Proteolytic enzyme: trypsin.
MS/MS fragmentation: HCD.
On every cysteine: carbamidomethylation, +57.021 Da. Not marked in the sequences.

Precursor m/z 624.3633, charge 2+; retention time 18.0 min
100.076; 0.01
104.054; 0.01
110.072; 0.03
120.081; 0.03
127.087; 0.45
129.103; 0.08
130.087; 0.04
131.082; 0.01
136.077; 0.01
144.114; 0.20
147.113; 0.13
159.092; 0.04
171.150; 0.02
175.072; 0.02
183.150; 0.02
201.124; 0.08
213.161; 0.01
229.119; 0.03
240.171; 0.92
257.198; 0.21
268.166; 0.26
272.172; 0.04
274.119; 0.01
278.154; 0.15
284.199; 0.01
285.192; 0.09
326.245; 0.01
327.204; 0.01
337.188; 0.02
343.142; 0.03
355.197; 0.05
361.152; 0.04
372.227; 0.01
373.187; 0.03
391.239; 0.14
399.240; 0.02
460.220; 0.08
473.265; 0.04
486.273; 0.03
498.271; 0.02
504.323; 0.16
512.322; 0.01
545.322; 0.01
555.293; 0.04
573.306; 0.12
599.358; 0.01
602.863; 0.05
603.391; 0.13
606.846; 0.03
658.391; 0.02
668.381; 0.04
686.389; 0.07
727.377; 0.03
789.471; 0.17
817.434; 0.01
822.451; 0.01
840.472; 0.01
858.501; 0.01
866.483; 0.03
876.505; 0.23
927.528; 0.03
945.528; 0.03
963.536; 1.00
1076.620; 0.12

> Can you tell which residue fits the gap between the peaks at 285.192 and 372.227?
The match is serine (S): gap 87.035, residue mass 87.032.

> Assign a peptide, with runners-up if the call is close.
(carb)-KLSSWVLLMK
Assignment confidence: strong, 95%

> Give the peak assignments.
963.54 (y8), 268.17 (b2-NH3), 876.51 (y7), 257.20 (a2), 144.11 (a1), 789.47 (y6), 504.32 (y4), 278.15 (y2), 391.24 (y3), 147.11 (y1), 603.39 (y5), 1076.62 (y9), 285.19 (b2), 201.12 (int LS), 129.10 (y1-H2O), 460.22 (int SSWV), 355.20 (b3-NH3), 159.09 (imm. W), 361.15 (int SSW), 130.09 (y1-NH3), 473.27 (y8-H2O++), 486.27 (int SWVL), 945.53 (y8-H2O), 373.19 (int SWV), 343.14 (int SSW-H2O), 727.38 (b6-NH3), 399.24 (int WVL), 175.07 (int SS), 104.05 (imm. M), 274.12 (int SW), 858.50 (y7-H2O), 840.47 (b7-NH3), 213.16 (int VL), 372.23 (b3), 512.32 (int WVLL), 326.25 (int VLL)

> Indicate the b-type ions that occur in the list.
b2 and b3.